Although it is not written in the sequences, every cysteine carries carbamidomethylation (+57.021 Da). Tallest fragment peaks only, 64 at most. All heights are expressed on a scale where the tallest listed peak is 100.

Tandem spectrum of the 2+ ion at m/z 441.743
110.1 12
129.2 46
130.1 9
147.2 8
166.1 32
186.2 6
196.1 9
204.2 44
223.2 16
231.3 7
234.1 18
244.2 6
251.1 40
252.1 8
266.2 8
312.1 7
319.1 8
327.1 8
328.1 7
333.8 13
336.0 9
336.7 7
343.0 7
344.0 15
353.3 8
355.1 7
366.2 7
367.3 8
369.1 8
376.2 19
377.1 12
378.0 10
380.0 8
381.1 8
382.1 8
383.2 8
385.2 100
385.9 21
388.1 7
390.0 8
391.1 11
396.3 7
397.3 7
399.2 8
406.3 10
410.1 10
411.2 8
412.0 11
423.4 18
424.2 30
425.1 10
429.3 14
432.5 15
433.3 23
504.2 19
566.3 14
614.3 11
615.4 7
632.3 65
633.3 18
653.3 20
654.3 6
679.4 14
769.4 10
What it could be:
  IHKNADGK: firm
PTMs: none
Molecular formula: C37H63N13O12
Monoisotopic mass: 881.4719 Da
Bond coverage: 6 of 7
Protein: Bifunctional glutamate/proline--tRNA ligase (Eprs1, Q8CGC7)
Location: 579-586
Organism: Mus musculus
Neutral mass: 881.471 Da
Annotation:
* 385.2 = y_7++
* 632.3 = y_6
* 129.2 = y_1-H2O
* 204.2 = y_2
* 251.1 = b_2
* 504.2 = y_5
* 633.3 = y_6 iso1
* 223.2 = a_2
* 679.4 = b_6
* 110.1 = immonium H
* 614.3 = y_6-H2O
* 769.4 = y_7
* 319.1 = y_3
* 147.2 = y_1
* 186.2 = y_2-H2O

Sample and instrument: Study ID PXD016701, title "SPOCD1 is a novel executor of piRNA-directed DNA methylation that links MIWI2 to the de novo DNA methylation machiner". Biological source: Mus musculus. The digestion used trypsin. Acquisition details: instrument Orbitrap Fusion Lumos, fragmentation HCD. Expect fragment mass errors of up to 0.5 m/z.